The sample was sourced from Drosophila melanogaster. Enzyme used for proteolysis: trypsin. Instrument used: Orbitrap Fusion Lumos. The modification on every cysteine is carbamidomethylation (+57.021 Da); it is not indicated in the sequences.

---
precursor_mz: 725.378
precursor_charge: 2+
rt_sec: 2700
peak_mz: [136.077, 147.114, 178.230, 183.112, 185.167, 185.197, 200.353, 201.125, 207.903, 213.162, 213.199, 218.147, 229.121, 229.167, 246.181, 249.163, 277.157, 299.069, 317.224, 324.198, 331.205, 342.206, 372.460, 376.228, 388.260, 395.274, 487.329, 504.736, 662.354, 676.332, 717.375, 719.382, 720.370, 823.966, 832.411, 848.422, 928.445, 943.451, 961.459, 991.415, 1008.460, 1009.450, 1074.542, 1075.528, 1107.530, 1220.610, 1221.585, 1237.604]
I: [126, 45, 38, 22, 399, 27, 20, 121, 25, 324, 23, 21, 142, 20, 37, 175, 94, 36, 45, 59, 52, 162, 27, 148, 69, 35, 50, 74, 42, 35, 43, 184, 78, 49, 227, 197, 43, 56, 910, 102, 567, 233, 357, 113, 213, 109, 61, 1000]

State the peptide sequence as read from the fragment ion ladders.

The neutral mass of the precursor (m/z 725.378, 2+) is 1448.741 Da.

Take water plus a proton (19.018) as the start and read the y series from the C-terminus:
y1 147.114: +128.096 = K
y2 246.181: +99.067 = V
y3 317.224: +71.043 = A
y4 388.260: +71.036 = A
y5 487.329: +99.069 = V
y7 717.375: +230.046 = tentatively D + D
y8 832.411: +115.036 = D
y9 961.459: +129.048 = E
y10 1074.542: +113.083 = L/I
y11 1237.604: +163.062 = Y
Between the last y ion and the whole peptide (MH+): 212.14 = a gap that could be L/I + V

b fragments, read from the N-terminus, starting with one proton (1.007):
b2 213.162: +212.155 = a gap that could be L/I + V
b3 376.228: +163.066 = Y
b? 848.422: +472.194 = a stretch that the mass alone does not identify

Given the precursor mass, the b ion at 848.422 and the y ion at 717.375 break bonds that are 115.04 apart: D
Given the precursor mass, the b ion at 848.422 and the y ion at 487.329 break bonds that are 115.01 apart: D

Reading, N- to C-terminus: <212.155>YLEDDDVAAVK (unresolved stretches are given as masses). I and L are not distinguished.

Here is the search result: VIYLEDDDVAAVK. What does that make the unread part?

212.155 = VI (calculated 212.152)
The peptide's calculated mass is 1448.740 Da.

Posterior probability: 0.99
Explained peaks:
Y immonium	136.077
y1	147.114
a2	185.167
b2	213.162
y2	246.181
int(IY-CO)	249.163
int(IY)	277.157
y3	317.224
b3	376.228
y4	388.260
y5	487.329
y7	717.375
y8	832.411
b7	848.422
y9-H2O	943.451
y9	961.459
y10	1074.542
y11	1237.604